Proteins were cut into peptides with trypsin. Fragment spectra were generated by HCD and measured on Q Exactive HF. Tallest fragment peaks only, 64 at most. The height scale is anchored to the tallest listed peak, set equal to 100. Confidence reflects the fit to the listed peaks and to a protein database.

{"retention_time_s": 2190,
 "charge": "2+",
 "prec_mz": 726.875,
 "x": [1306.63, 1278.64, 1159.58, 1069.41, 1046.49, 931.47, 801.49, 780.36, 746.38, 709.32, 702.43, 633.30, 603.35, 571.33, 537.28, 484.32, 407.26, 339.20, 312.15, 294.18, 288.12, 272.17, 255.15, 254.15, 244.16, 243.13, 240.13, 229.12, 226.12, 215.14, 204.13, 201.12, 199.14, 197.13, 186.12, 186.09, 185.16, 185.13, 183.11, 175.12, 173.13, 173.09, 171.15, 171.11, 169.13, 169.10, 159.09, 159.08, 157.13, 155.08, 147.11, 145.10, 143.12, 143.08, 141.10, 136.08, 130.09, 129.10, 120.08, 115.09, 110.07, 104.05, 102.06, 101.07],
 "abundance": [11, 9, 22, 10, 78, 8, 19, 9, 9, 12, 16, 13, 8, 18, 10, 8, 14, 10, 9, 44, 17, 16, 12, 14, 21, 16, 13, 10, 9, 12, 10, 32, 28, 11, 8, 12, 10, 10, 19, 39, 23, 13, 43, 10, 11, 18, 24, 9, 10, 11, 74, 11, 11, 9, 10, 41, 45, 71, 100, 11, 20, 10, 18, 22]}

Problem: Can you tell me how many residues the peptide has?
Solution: 12 amino acid residues.

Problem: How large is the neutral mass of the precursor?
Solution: In daltons, 1451.735, from (m/z − 1.00728) × 2.

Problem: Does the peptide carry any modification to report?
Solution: Nope.

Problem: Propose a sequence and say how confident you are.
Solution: ARFEEINADLFK
Confidence: secure, 98%
Lower-ranked matches: n/a

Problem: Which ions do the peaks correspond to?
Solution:
- imm(E), 102.06
- imm(F), 120.08
- y1-H2O, 129.10
- y1-NH3, 130.09
- y1, 147.11
- y2, 294.18
- y3, 407.26
- b5, 633.30
- b6, 746.38
- b8, 931.47
- b9, 1046.49
- b10, 1159.58
- a11, 1278.64
- b11, 1306.63

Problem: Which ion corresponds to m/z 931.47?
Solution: The signal at m/z 931.47 is annotated b8: the first 8 residues (ARFEEINA), charge 1+.

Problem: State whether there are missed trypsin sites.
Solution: 1, namely after R2.

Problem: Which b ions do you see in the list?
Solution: b5, b6, b8, b9, b10 and b11.